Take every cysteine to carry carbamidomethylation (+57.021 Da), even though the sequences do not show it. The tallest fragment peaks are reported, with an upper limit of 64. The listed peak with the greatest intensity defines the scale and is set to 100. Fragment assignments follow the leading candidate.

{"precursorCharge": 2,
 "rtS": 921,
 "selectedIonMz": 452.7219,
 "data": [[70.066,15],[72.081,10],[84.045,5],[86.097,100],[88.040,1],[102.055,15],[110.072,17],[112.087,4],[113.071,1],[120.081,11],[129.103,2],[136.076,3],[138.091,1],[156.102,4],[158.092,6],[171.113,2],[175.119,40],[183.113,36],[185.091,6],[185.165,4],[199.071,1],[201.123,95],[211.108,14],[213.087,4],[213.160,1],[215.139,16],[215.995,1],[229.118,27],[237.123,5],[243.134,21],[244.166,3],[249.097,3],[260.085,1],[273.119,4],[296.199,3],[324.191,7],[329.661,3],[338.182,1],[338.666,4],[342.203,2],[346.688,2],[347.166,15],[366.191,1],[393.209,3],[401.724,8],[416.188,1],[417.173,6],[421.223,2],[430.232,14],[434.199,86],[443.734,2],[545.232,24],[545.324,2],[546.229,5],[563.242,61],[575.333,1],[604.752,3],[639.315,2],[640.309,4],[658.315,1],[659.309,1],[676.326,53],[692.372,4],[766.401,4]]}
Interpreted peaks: Imm-V (72.081) | Imm-E-18 (84.045) | Imm-L/I (86.097) | Imm-D (88.040) | a1 (102.055) | Imm-R-17 (112.087) | y1-17 (158.092) | y1 (175.119) | int. VL-28 (185.165) | a2 (201.123) | b2-18 (211.108) | int. VL (213.160) | int. LE-28 (215.139) | b2 (229.118) | int. LE (243.134) | y2-17 (273.119) | b3-18 (324.191) | y6-18(2+) (329.661) | y6(2+) (338.666) | b3 (342.203) | y3 (347.166) | y4-18 (416.188) | y4-17 (417.173) | y4 (434.199) | y5-18 (545.232) | y5 (563.242) | y6-18 (658.315) | y6 (676.326)
Proposed sequence: EVLESGDR - almost certain, 99%
Modified residues: none | Elemental formula: C36H61N11O16 | Monoisotopic mass: 903.4298 Da | Precursor mass error: -0.6 ppm | Matched intensity: 78% | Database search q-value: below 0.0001 | From protein: Proteasome-associated ATPase (arc, Q0RLU1) | Measured neutral mass: 903.429 Da

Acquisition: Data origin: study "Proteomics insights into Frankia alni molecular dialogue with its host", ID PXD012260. The sample is from Frankia alni ACN14a. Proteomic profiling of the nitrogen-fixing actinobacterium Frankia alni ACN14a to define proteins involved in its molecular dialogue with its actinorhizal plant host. Proteins were cut into peptides with trypsin. Instrument = Q Exactive.